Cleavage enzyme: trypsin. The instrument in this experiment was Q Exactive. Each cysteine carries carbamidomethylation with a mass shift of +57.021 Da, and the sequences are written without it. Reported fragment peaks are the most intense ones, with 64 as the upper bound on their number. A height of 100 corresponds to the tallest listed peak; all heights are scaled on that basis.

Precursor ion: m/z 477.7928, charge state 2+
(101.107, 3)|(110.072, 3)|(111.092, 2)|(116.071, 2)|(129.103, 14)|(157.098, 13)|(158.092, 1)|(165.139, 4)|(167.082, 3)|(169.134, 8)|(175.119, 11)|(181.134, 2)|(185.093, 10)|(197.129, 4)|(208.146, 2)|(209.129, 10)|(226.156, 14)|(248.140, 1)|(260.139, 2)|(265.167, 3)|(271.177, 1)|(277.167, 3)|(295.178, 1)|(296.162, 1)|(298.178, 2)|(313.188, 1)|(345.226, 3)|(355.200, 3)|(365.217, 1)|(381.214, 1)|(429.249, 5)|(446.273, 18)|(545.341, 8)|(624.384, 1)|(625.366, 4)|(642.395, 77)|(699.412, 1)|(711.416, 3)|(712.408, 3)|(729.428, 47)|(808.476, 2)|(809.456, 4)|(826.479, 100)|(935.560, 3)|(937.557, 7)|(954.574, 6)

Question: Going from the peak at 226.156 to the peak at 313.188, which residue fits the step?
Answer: Between the peaks lies a gap of 87.032, matching serine (S), for which the residue mass is 87.032.

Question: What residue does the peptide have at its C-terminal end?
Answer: Arginine, symbol R.

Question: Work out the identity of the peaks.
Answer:
  101.107 a1
  157.098 internal-PS-CO
  158.092 y1-NH3
  167.082 internal-PS-H2O
  169.134 internal-PV-CO
  175.119 y1
  185.093 internal-PS
  197.129 internal-PV
  208.146 b2-H2O
  209.129 b2-NH3
  226.156 b2
  271.177 y2-NH3
  295.178 b3-H2O
  296.162 b3-NH3
  298.178 internal-PVT
  313.188 b3
  345.226 y3
  355.200 internal-PVTG
  365.217 y7++
  381.214 internal-PSPV
  429.249 y4-NH3
  446.273 y4
  545.341 y5
  624.384 y6-H2O
  625.366 y6-NH3
  642.395 y6
  711.416 y7-H2O
  729.428 y7
  808.476 y8-H2O
  809.456 y8-NH3
  826.479 y8
  954.574 p

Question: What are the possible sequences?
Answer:
#1 KPSPVTGIR (high, 99%)